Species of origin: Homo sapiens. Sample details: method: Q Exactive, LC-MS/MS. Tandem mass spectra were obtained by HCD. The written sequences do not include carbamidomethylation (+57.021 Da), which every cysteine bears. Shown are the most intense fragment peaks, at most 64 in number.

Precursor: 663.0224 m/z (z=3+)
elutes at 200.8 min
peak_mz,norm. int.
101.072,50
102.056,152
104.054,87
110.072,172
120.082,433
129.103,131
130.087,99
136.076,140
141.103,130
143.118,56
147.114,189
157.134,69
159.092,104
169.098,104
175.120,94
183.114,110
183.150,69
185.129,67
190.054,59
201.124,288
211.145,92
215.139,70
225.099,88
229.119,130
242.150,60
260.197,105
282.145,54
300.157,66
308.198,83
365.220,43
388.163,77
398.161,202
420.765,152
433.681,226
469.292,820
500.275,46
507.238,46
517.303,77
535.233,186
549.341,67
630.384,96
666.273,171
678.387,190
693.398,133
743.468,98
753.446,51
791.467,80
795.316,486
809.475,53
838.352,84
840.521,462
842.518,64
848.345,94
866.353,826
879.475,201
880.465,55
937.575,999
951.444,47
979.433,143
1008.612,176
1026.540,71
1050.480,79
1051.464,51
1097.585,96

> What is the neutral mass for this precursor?
1986.045 Da. Working: subtract the proton mass 1.00728 from the m/z, then multiply by 3.

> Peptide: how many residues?
17 residues in total.

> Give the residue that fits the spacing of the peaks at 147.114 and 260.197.
The spacing of 113.083 matches leucine or isoleucine (L/I), whose residue mass is 113.084.

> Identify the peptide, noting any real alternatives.
HSYFMEAIAPPLLQELK - very strong

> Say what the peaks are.
ion	m/z
y8	937.575
b7	866.353
y8(2+)	469.292
b6	795.316
y7	840.521
imm F	120.082
b7(2+)	433.681
b6(2+)	398.161
internal-PPLLQE	678.387
y1	147.114
b4	535.233
y9	1008.612
imm H	110.072
b5	666.273
y7(2+)	420.765
imm E	102.056
b8	979.433
imm Y	136.076
y1-H2O	129.103
internal-AP-CO	141.103
y2	260.197
internal-AP	169.098
y1-NH3	130.087
y6	743.468
y5	630.384
b7-H2O	848.345
internal-PL	211.145
b2	225.099
imm M	104.054
internal-PPL	308.198
b9	1050.480
y4	517.303
b3	388.163
internal-AI-CO	157.134
internal-PL-CO	183.150
internal-AI	185.129
internal-PPLLQ	549.341
internal-LQ	242.150
imm Q	101.072
a8	951.444
y4-NH3	500.275
a4	507.238

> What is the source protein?
Fatty acid synthase (FASN, P49327), residues 683 to 699.

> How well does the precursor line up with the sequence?
From the calculated m/z, 663.0168, an error of +8.5 ppm follows.

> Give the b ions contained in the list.
b2, b3, b4, b5, b6, b7, b8 and b9.

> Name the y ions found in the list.
y1, y2, y4, y5, y6, y7, y8 and y9.